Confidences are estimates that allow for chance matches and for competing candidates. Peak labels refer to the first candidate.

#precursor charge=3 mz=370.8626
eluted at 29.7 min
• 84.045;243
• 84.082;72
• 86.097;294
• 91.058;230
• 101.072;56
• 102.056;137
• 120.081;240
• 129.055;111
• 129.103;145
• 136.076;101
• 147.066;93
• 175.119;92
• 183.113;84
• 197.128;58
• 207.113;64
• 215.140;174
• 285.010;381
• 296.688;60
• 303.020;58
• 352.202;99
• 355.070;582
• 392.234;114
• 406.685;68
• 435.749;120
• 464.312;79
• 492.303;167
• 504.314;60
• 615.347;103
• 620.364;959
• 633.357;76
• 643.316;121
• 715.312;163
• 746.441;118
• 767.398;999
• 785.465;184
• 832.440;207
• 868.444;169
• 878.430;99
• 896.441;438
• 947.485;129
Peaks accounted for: 215.140 -> y_2+ +PV | 492.303 -> b_4+ | 620.364 -> b_5+ +Q | 767.398 -> b_6+ +M[Oxidation] | 896.441 -> b_7+ +E | 197.128 -> y_2-H2O+ | 832.440 -> b_7-CH4SO+ | 878.430 -> b_7-H2O+ | 464.312 -> a_4+ | 868.444 -> a_7+ | 84.045 -> immonium E-H2O | 101.072 -> immonium Q | 102.056 -> immonium E
Putative peptide: RVHVQM[Oxidation]EPV (prob. 95%)
PTMs: oxidation on M6 | Calculated mass: 1109.5652 Da | Error: +0.7 ppm | Explained intensity: 49% | Protein's organism: Homo sapiens | Neutral mass: 1109.566 Da | Stretches of unproven order: R1-V4, P8-V9

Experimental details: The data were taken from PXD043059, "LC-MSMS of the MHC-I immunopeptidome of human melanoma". Sample organism: Homo sapiens. Data were acquired on peptides that had not been treated with a protease. Acquired on orbitrap.